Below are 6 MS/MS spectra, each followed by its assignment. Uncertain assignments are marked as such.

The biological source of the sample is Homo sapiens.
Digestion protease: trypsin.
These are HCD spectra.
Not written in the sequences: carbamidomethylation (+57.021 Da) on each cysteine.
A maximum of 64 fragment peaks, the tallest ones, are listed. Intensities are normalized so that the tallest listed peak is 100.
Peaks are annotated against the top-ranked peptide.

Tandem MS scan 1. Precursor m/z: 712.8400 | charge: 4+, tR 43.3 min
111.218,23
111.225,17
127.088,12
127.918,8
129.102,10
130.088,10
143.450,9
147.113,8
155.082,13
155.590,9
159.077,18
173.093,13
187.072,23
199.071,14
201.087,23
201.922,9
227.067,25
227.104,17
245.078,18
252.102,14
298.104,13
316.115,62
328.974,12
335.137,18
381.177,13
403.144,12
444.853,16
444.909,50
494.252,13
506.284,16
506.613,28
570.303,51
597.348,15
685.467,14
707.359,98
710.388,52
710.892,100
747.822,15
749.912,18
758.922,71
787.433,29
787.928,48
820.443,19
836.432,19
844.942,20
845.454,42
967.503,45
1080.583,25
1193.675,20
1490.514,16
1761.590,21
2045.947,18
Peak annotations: y1 +K at 147.113; y6 at 570.303; y7 +H at 707.359; y8 +I at 820.443; y9 +F at 967.503; y10 +L at 1080.583; y11 +L at 1193.675; y11 2+ at 597.348; y13 2+ +PE at 710.388; y14 2+ +P at 758.922; y14 3+ at 506.284; y15 2+ +G at 787.433; y16 2+ +D at 844.942; y1-H2O at 129.102; y1-NH3 at 130.088; y14-H2O 2+ at 749.912; y16-NH3 2+ at 836.432; int GEE-H2O at 298.104; int GEE at 316.115; int GPPE at 381.177; int SAED at 403.144; y15 2+ 13C at 787.928
Candidates, best first: {"IGEEQ[Deamidated]SAEDAEDGPPELLFIHGGHTAK": 0.60, "IGEEQSAEDAEDGPPELLFIHGGHTAK via the M+1 peak": 0.30}

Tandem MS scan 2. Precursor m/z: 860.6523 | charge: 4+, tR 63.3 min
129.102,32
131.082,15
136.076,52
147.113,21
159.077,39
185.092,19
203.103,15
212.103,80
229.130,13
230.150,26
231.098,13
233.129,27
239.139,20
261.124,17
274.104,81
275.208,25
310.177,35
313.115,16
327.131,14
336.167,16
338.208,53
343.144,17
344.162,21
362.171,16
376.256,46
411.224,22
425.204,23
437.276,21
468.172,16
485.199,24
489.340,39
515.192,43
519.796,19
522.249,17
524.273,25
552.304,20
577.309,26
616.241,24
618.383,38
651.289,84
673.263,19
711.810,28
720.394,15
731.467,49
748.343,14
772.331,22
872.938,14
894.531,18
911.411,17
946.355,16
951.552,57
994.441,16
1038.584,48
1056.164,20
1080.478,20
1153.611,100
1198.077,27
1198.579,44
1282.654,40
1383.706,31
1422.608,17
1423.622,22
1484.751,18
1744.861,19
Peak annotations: y1 +K at 147.113; y2 +K at 275.208; y3 +T at 376.256; y4 +I at 489.340; y5 +E at 618.383; y6 +L at 731.467; y7 +Y at 894.531; y8 +G at 951.552; y9 +S at 1038.584; y9 2+ at 519.796; y10 +N[Deamidated] at 1153.611; y10 2+ at 577.309; y11 +E at 1282.654; y12 +T at 1383.706; y13 +T at 1484.751; y15 +PY at 1744.861; y15 2+ at 872.938; y20 2+ at 1198.077; y28 3+ at 1056.164; b2 +TG at 159.077; b3 +D at 274.104; b5 +PN at 485.199; b6 +M at 616.241; b7 +G at 673.263; b10 +DSA at 946.355; y1-H2O at 129.102; b5-NH3 at 468.172; a2 at 131.082; int TT-H2O at 185.092; int TT at 203.103; int PN at 212.103; int TK at 230.150; int TE at 231.098; int PY-CO at 233.129; int PY at 261.124; int DPN at 327.131; int PTH at 336.167; int PNM at 343.144; int PYT-H2O at 344.162; int PYT at 362.171; int PNMGD at 515.192; int PTHW at 522.249; int PTHWE at 651.289; int PTHWEP at 748.343; imm. Y at 136.076; y20 2+ 13C at 1198.579
Candidates, best first: {"TGDPNMGDSAVPTHWEPYTTEN[Deamidated]SGYLEITKK": 0.90}

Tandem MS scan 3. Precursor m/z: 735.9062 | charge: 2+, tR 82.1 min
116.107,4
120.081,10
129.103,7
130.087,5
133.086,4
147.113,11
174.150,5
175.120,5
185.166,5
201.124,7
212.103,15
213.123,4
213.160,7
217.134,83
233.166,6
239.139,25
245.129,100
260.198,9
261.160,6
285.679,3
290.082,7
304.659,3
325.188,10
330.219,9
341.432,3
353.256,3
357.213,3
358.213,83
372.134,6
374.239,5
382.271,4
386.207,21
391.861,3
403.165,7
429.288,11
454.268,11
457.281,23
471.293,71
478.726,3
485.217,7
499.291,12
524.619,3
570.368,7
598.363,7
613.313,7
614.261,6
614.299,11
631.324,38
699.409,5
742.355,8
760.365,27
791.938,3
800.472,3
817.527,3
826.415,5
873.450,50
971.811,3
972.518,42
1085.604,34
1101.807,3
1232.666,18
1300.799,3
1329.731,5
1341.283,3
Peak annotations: y1 +K at 147.113; y2 +L at 260.198; y3 +N at 374.239; y4 +P at 471.293; y5 +C at 631.324; y6 +E at 760.365; y7 +L at 873.450; y8 +V at 972.518; y9 +L at 1085.604; y10 +F at 1232.666; y11 +P at 1329.731; b2 +[Acetyl]-VP at 239.139; b3 +F at 386.207; b4 +L at 499.291; b5 +V at 598.363; y1-H2O at 129.103; y1-NH3 at 130.087; y3-NH3 at 357.213; y4-NH3 at 454.268; y5-NH3 at 614.299; y6-H2O at 742.355; a3 at 358.213; a5 at 570.368; int LV-CO at 185.166; int PN at 212.103; int LV at 213.160; int PF-CO at 217.134; int FL-CO at 233.166; int PF at 245.129; int FL at 261.160; int EC at 290.082; int PNL at 325.188; int CPN at 372.134; int LEC at 403.165; int PFLV at 457.281; int CPNL at 485.217; int PFLVLE at 699.409; imm. F at 120.081
Candidates, best first: {"[Acetyl]-VPFLVLECPNLK": 0.99}

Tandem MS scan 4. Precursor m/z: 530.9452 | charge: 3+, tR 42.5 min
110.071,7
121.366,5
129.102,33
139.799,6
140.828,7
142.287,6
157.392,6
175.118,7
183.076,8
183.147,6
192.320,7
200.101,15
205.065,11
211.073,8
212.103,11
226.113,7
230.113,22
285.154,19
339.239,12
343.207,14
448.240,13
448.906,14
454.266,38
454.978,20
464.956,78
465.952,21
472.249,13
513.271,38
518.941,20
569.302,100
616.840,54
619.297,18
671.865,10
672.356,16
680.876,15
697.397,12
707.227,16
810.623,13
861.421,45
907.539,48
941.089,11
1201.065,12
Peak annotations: y1 +R at 175.118; y3 +AP at 343.207; y4 +E at 472.249; y5 +P at 569.302; y5 2+ at 285.154; y6 +K at 697.397; y8 +PL at 907.539; y8 2+ at 454.266; y11 2+ +STH at 616.840; y12 2+ +Q at 680.876; y12-H2O 2+ at 671.865; y12-NH3 2+ at 672.356; int TQ-H2O at 212.103; int TQ at 230.113; int PLK at 339.239; imm. H at 110.071
Candidates, best first: {"[Acetyl]-STQSTHPLKPEAPR": 0.99}

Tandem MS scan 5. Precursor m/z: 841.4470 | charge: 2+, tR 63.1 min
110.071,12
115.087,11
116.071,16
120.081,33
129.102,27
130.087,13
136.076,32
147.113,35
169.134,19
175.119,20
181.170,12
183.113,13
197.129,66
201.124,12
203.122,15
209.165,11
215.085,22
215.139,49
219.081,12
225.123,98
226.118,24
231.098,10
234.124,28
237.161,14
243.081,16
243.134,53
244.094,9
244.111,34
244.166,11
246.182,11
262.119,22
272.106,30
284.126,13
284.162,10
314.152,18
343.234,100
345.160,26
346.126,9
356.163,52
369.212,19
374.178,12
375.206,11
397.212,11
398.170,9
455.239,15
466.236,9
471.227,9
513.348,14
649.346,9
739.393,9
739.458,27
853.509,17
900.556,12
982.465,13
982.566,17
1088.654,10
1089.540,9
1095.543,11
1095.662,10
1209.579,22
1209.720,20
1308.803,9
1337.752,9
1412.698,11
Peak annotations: y1 +K at 147.113; y2 +V at 246.182; y3 +P at 343.234; b2 +[Acetyl]-TV at 243.134; b3 +M at 374.178; y1-H2O at 129.102; y1-NH3 at 130.087; b2-H2O at 225.123; b3-H2O at 356.163; b4-H2O at 455.239; a1 at 116.071; a2 at 215.139; int PEG at 284.126; int MVN at 345.160; int NPEG at 398.170
Candidates, best first: {"[Acetyl]-TVMVNIENPEGIPVK": 0.90}

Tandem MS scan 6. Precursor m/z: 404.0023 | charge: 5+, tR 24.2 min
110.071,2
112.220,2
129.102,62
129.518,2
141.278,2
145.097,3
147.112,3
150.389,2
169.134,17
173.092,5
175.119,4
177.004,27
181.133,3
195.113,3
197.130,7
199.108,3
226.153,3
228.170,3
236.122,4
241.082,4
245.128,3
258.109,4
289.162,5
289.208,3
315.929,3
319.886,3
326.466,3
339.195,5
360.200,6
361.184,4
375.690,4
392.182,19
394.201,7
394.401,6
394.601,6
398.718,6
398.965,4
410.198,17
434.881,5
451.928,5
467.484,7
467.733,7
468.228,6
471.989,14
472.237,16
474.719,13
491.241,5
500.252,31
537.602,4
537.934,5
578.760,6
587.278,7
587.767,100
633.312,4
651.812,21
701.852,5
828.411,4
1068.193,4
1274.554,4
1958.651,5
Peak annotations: y1 +R at 175.119; y2 +N at 289.162; y3 +A at 360.200; y4 +M at 491.241; y7 2+ +GRD at 410.198; y8 2+ +E at 474.719; y10 2+ +PE at 587.767; y10 3+ at 392.182; y11 2+ +K at 651.812; y11 3+ at 434.881; y13 3+ +PV at 500.252; y10-H2O 2+ at 578.760; int PV-CO at 169.134; int PV at 197.130; int KP at 226.153; int VK at 228.170; int QE at 258.109
Candidates, best first: {"MKQEPVKPEEGRDMANR via the M+1 peak": 0.90}